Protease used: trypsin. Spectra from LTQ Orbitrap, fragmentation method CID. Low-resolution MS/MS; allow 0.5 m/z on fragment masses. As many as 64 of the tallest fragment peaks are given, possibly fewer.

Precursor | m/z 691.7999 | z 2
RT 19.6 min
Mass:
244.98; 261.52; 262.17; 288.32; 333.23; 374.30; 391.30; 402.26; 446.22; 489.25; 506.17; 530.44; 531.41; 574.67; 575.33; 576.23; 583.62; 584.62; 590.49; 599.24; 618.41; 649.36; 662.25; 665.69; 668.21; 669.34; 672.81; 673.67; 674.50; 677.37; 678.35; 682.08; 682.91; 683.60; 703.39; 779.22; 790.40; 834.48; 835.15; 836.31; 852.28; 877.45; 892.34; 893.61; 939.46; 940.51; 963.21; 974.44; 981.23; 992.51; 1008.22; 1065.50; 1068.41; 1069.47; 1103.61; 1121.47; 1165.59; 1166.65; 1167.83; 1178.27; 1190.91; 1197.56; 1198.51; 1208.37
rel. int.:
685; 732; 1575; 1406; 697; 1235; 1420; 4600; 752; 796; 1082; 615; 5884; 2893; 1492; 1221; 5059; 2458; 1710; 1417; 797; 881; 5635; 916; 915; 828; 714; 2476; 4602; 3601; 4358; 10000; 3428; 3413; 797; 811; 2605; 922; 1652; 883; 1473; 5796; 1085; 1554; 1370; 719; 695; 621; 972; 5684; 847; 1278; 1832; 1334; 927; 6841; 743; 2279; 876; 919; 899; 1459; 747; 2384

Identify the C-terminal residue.
Arginine, i.e. R.

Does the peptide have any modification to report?
No, there is none to report.

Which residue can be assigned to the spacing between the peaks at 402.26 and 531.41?
The spacing of 129.15 matches glutamate (E), whose residue mass is 129.04.

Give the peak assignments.
288.32 = y2; 402.26 = y3; 531.41 = y4; 662.25 = y5; 790.40 = y6; 877.45 = y7; 992.51 = y8; 1121.47 = y9; 618.41 = y10++; 262.17 = b2; 391.30 = b3; 506.17 = b4; 852.28 = b7; 981.23 = b8; 1208.37 = b10; 974.44 = y8-H2O; 244.98 = b2-NH3; 489.25 = b4-NH3; 703.39 = b6-H2O

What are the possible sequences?
#1 FNEDSQMENIR, high

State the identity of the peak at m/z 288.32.
The ion y2 gives the peak at m/z 288.32; it corresponds to the last 2 residues (IR), charge 1+.

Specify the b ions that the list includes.
b2, b3, b4, b7, b8 and b10.